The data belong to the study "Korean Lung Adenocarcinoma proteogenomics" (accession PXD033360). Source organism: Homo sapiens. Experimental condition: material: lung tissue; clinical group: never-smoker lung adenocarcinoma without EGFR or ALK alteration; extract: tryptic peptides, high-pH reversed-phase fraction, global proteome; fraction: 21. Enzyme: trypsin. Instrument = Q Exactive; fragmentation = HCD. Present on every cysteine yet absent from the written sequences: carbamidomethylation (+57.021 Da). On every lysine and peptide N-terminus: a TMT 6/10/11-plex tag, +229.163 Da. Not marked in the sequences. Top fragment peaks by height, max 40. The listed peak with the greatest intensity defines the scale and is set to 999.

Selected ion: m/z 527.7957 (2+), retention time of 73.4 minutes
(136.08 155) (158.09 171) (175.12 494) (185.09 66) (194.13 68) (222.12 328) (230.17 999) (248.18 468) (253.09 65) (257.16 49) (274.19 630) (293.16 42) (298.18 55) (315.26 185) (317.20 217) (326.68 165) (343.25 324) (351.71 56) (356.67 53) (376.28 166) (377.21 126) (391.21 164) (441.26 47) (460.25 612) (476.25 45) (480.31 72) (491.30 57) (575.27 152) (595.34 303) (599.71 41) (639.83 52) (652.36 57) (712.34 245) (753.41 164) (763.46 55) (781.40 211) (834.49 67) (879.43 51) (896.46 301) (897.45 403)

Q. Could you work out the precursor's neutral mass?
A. In daltons, 1053.577, from (m/z − 1.00728) × 2.

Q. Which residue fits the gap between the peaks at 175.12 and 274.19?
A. Difference 99.07, in line with valine (V) (residue mass 99.07).

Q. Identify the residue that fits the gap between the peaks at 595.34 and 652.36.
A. The spacing comes out at 57.02. That corresponds to glycine (G), residue mass 57.02.

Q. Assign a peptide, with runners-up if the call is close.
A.
#1 IHDGEVR	firm

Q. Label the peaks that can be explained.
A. 175.12 y1 +R, 274.19 y2 +V, 460.25 y4 +GE, 712.34 y6 +HD, 356.67 y6++, 343.25 b1 +I, 480.31 b2 +H, 595.34 b3 +D, 652.36 b4 +G, 326.68 b4++, 781.40 b5 +E, 391.21 b5++, 158.09 y1-NH3, 257.16 y2-NH3, 315.26 a1, 753.41 a5, 253.09 internal-HD, 230.17 tag ion